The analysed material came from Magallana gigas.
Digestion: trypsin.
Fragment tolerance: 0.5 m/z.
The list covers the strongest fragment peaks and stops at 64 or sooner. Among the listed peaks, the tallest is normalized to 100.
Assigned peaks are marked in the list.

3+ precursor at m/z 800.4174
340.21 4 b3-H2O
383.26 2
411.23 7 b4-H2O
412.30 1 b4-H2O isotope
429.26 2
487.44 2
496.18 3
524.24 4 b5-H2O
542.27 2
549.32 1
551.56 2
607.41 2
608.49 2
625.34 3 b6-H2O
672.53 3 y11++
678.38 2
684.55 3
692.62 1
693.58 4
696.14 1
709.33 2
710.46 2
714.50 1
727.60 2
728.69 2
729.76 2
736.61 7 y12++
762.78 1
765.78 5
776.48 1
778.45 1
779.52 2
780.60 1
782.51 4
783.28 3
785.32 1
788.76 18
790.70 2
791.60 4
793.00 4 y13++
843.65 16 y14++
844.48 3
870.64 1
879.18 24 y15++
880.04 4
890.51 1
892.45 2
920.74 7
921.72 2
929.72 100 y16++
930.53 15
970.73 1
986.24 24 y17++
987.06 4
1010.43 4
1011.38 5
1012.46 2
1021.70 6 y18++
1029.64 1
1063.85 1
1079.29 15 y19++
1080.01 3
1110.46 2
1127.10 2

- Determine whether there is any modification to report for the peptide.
  None to report.

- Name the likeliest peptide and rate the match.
  ELDAITATLQQLENQKEQAQK, 0.99

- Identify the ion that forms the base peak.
  The peak at m/z 929.72 is assigned to y16++, which represents the last 16 residues (TATLQQLENQKEQAQK), charge 2+.

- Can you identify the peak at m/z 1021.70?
  Peak at m/z 1021.70, assigned y18++: the last 18 residues (AITATLQQLENQKEQAQK), charge 2+.